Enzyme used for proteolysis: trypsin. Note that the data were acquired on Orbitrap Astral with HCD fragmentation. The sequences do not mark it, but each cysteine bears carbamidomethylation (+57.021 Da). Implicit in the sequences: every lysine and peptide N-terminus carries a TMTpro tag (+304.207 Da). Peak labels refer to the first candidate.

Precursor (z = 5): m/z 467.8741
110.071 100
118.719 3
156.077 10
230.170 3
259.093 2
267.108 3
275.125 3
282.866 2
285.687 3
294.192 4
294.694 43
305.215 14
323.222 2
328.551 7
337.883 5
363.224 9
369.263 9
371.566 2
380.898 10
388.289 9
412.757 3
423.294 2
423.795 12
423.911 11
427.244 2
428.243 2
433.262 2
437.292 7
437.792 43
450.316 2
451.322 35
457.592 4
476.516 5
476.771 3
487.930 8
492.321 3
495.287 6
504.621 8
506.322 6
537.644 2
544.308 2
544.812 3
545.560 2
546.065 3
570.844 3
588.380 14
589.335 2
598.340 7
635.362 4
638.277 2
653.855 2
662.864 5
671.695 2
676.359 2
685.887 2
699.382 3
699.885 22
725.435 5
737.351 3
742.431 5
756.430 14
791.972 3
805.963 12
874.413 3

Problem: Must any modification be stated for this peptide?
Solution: No, none.

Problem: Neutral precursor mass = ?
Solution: Using (m/z − 1.00728) × 5, the mass is 2334.334 Da.

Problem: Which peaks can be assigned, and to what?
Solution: 110.071 = imm. H, 259.093 = EE internal, 267.108 = HE internal, 275.125 = HH internal, 294.694 = y2(2+), 305.215 = whole tag, 337.883 = b3(3+), 363.224 = y3(2+), 369.263 = b1(2+), 380.898 = b4(3+), 412.757 = y4(2+), 423.911 = b5(3+), 437.792 = b2(2+), 451.322 = y1, 487.930 = y9(3+), 504.621 = b7(3+), 506.322 = b3(2+), 537.644 = b8(3+), 570.844 = b4(2+), 588.380 = y2, 589.335 = y7-H2O(2+), 598.340 = y7(2+), 635.362 = b5(2+), 653.855 = y8-H2O(2+), 662.864 = y8(2+), 699.885 = b6(2+), 725.435 = y3, 756.430 = b7(2+), 805.963 = b8(2+)

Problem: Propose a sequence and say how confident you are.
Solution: KHHEEEIVHHK (99%)

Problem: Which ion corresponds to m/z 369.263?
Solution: That peak, m/z 369.263, is b1(2+): the first residue (K), charge 2+.

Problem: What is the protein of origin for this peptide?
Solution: ATPase inhibitor, mitochondrial (ATP5IF1, Q9UII2), residues 72 to 82.

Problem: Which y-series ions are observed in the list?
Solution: y1, y2, y3, y4, y7, y8 and y9.